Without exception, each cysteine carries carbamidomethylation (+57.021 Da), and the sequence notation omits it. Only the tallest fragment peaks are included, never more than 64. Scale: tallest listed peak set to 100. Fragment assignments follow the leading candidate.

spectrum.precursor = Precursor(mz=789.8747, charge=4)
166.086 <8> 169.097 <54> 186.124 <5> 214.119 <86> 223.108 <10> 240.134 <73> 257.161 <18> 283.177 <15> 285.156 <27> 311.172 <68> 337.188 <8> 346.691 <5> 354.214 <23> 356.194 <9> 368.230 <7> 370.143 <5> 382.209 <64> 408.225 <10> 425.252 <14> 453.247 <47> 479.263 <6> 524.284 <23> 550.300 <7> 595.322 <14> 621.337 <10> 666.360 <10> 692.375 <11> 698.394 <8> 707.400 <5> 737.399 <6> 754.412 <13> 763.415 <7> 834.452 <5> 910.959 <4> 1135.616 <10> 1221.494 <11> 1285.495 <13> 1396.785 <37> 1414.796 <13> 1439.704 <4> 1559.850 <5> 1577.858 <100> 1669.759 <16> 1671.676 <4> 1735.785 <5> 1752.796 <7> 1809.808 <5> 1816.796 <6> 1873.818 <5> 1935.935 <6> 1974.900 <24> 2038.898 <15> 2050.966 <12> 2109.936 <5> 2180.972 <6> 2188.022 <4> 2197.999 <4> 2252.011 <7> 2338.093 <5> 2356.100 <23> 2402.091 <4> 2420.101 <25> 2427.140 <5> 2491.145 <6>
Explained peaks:
y1: 166.086
y2: 223.108
y3: 370.143
y11: 1285.495
y14: 1671.676
y18: 2038.898
y19: 2109.936
y20: 2180.972
y21: 2252.011
y23: 2420.101
y24: 2491.145
b3: 214.119
b4: 285.156
b5: 382.209
b6: 453.247
b7: 524.284
b8: 595.322
b9: 666.360
b10: 737.399
b11: 834.452
y11-CH4SO: 1221.494
y18-CH4SO: 1974.900
y21-CH4SO: 2188.022
y23-CH4SO: 2356.100
y23-H2O: 2402.091
y24-CH4SO: 2427.140
a3: 186.124
a4: 257.161
a5: 354.214
a6: 425.252
internal AAP: 240.134
internal AAAP: 311.172
internal PAAK: 368.230
internal PAAAAP: 479.263
Putative peptide: AAAAPAAAAAPAAAAPAAKKEEPKEESDDDM[+15.9949]GF [99%]
Modifications: oxidation on M31; Chemical formula: C134H210N36O50S; Backbone bonds with an ion: 18 of 32; From protein: Large ribosomal subunit protein uL10 (rplp-0, Q93572); Residues: 276-308; Species: Caenorhabditis elegans; Observed mass: 3155.470 Da

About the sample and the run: The analysed material came from Caenorhabditis elegans. The sample was digested using chymotrypsin.